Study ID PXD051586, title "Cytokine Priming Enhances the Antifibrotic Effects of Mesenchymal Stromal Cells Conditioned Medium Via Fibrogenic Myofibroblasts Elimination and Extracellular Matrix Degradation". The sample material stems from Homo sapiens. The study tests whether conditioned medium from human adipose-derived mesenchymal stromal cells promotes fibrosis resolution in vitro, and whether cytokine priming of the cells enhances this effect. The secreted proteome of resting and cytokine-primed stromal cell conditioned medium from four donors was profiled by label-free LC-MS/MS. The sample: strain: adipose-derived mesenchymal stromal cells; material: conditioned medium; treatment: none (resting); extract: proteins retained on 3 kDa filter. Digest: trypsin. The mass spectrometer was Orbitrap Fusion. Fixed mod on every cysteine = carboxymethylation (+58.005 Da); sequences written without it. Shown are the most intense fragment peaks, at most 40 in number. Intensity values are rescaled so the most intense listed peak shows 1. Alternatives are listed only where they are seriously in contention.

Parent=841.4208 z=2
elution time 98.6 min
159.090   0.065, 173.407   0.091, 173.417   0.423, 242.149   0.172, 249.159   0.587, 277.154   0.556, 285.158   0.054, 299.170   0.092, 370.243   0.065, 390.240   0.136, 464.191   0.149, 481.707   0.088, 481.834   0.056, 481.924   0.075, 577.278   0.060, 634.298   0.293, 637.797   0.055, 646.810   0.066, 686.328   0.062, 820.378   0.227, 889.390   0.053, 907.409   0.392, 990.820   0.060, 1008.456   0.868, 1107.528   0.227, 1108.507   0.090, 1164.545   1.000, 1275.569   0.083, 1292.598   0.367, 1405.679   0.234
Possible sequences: {"YILQGVTSWGLGCAR": "confident"}
Mods: only the fixed ones
Precursor error: -1.4 ppm
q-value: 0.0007
Order taken from the database: Y1-I2, G12-R15
Identified fragments:
y4 464.191
y5 +L 577.278
y6 +G 634.298
y7 +W 820.378
y8 +S 907.409
y9 +T 1008.456
y10 +V 1107.528
y11 +G 1164.545
y12 +Q 1292.598
y12(2+) 646.810
y13 +L 1405.679
b2 +YI 277.154
b3 +L 390.240
y8-H2O 889.390
y12-NH3 1275.569
y12-H2O(2+) 637.797
a2 249.159
internal-LQ 242.149
internal-QGV 285.158
internal-LQG 299.170
Imm-W 159.090